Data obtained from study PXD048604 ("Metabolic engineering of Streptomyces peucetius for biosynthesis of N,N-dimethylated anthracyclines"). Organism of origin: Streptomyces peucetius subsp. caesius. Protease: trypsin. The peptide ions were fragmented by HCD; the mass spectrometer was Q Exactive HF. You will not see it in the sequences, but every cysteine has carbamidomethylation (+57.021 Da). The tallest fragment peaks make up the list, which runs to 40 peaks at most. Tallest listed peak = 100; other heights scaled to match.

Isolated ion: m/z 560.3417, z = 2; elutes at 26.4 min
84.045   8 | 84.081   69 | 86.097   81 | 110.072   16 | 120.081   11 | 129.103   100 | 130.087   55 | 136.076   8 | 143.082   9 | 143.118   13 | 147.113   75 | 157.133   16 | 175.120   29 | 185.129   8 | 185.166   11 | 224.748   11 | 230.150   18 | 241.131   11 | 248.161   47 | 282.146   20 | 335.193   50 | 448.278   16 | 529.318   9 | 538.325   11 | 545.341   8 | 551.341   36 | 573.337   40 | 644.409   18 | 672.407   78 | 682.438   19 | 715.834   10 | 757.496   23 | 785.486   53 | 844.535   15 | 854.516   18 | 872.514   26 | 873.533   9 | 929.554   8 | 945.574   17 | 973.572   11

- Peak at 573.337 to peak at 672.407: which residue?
  A difference of 99.070 is observed; it matches valine (V), residue mass 99.068.

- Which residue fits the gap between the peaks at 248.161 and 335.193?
  A gap of 87.032 fits serine (S), residue mass 87.032.

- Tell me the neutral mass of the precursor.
  1118.669 Da, where the mass equals 2 times (m/z − 1.00728).

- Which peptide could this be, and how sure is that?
  TRTTIVLSTK, 0.99

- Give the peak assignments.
  129.10 y1-H2O | 86.10 imm. L/I | 672.41 b6 | 147.11 y1 | 84.08 imm. K-NH3 | 130.09 y1-NH3 | 785.49 b7 | 335.19 y3 | 248.16 y2 | 573.34 b5 | 551.34 precursor-H2O^2 | 872.51 b8 | 757.50 a7 | 854.52 b8-H2O | 230.15 y2-H2O | 644.41 a6 | 945.57 a9 | 448.28 y4 | 241.13 b2-NH3 | 973.57 b9 | 545.34 a5

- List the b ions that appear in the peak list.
  b5, b6, b7, b8 and b9.